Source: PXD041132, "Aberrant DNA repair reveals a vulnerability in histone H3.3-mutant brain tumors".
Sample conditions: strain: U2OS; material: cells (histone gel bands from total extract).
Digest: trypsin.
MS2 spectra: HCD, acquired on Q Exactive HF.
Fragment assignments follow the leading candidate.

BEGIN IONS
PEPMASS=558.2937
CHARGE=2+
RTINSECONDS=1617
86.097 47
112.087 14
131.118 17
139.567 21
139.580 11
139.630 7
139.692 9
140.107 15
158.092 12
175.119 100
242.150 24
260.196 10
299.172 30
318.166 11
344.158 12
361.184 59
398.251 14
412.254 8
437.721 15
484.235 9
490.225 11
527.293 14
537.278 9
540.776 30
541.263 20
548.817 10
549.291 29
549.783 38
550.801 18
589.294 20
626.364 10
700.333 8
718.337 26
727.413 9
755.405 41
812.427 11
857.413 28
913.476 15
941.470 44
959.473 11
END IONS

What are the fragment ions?
175.119 (y1), 361.184 (y3), 490.225 (y4), 589.294 (y5), 718.337 (y6), 437.721 (y7^2+), 242.150 (b2), 398.251 (b3), 527.293 (b4), 626.364 (b5), 755.405 (b6), 812.427 (b7), 941.470 (b8), 158.092 (y1-NH3), 344.158 (y3-NH3), 700.333 (y6-H2O), 857.413 (y7-NH3), 727.413 (a6), 913.476 (a8), 549.291 (prec-H2O^2+), 549.783 (prec-NH3^2+), 86.097 (L/I immonium), 112.087 (R-NH3 immonium)

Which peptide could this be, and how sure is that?
LQREVEGER
Estimated confidence: confident

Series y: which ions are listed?
y1, y3, y4, y5, y6 and y7.

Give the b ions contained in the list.
b2, b3, b4, b5, b6, b7 and b8.